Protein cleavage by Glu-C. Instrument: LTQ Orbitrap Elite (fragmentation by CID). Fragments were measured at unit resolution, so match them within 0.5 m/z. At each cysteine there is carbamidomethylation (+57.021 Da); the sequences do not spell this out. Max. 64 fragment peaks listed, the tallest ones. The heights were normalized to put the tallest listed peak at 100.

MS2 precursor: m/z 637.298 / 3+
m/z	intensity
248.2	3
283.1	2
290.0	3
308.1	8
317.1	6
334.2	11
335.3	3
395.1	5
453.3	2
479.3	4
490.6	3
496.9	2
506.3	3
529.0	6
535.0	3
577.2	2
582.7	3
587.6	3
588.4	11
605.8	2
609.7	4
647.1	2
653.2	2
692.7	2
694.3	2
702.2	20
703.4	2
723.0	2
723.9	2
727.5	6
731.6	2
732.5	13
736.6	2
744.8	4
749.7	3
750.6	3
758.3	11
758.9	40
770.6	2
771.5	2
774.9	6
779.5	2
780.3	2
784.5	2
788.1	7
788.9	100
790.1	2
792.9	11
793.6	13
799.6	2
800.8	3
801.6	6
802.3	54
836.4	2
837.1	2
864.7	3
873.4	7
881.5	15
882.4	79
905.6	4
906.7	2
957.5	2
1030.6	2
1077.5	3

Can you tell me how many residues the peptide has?
The peptide is 15 residues long.

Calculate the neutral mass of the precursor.
1908.872 Da = 3 × (m/z − 1.00728).

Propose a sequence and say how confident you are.
FYKPKQSFFDNISCE
Assignment confidence: confident, 99%

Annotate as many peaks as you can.
a2 = 283.1; y2 = 308.1; y3 = 395.1; y14+++ or b14+++ = 588.4; b11++ = 702.2; b12++ = 758.3; b13-H2O++ = 792.9; b13++ = 802.3; y14++ or b14++ = 882.4

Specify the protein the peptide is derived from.
Protein sum2 (sum2, Q9HGL3), residues 336 to 350.